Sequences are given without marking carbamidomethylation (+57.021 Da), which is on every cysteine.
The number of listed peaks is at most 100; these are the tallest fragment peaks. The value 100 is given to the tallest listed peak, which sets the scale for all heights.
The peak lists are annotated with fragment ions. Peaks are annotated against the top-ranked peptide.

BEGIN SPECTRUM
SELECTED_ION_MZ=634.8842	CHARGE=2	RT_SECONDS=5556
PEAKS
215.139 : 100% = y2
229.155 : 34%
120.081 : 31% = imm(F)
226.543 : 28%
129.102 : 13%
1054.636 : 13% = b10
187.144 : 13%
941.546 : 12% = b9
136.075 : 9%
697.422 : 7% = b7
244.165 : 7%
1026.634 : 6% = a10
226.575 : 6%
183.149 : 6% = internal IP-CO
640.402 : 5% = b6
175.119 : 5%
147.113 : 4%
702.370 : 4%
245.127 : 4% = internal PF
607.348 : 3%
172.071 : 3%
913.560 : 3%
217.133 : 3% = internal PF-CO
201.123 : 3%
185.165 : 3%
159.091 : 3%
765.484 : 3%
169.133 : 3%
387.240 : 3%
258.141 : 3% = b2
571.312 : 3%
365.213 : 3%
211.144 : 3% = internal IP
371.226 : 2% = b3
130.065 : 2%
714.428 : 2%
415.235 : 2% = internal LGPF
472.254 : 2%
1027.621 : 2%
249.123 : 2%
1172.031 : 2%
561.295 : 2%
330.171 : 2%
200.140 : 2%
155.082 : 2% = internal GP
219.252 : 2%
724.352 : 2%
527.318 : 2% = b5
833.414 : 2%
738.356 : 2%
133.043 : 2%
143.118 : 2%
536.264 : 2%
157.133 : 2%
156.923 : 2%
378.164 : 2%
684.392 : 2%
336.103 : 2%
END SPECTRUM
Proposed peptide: KEIVGLGPFIPV
Assignment confidence: 0.99
Modifications: none
Chemical formula: C62H101N13O15
Calculated monoisotopic mass: 1267.7540 Da
Precursor error: -0.1 ppm
Share of listed intensity explained: 50%
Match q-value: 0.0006
From protein: ABC-type dipeptide transport system, periplasmic component (Ferpe_1837, H9UEE5)
Species: Fervidobacterium pennivorans
Peptide ends: one end was not made by the enzyme
Residues the ladder does not order: K1-E2, V4-G5, P8-F9, P11-V12

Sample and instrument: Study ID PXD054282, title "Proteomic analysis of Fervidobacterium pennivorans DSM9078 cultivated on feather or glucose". In terms of species, the sample is from Fervidobacterium pennivorans DSM 9078. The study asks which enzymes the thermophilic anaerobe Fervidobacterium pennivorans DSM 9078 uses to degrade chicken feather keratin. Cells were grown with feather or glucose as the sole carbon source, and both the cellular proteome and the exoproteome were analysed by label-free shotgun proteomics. The enzyme used for digestion was trypsin. The peptides were measured on Orbitrap Exploris 480.